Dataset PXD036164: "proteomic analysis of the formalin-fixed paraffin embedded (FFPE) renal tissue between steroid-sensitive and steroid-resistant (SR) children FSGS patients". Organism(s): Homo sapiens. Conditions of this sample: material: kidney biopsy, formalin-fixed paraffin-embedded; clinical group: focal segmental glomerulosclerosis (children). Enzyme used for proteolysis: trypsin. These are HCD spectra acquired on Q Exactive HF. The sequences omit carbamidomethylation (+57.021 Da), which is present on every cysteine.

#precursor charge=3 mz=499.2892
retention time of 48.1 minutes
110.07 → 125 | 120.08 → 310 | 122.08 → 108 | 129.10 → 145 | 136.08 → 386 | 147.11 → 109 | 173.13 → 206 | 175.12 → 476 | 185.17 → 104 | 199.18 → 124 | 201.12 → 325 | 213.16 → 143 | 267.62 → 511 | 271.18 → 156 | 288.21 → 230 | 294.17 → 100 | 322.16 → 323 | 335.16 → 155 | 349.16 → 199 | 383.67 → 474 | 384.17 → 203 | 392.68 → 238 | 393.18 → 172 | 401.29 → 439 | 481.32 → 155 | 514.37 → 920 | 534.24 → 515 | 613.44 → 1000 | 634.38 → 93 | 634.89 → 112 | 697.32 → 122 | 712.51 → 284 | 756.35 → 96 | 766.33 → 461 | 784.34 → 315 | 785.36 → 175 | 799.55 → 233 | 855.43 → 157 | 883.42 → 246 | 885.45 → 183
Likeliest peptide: [Formyl]-RHPDYSVVLLLR
Confidence: 85%
Monoisotopic mass: 1494.8307 Da
Cleavages seen: 9 of 11
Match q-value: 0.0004
Organism: Homo sapiens
Assigned peaks:
ion	m/z
y1	175.12
y2	288.21
y3	401.29
y4	514.37
y5	613.44
y6	712.51
y7	799.55
b2	322.16
b4	534.24
b4++	267.62
b5	697.32
b5++	349.16
b6	784.34
b6++	392.68
b7	883.42
y2-NH3	271.18
b6-H2O	766.33
b6-H2O++	383.67
a2	294.17
a6	756.35
int. VL-CO	185.17
int. VL	213.16
imm(H)	110.07
imm(Y)	136.08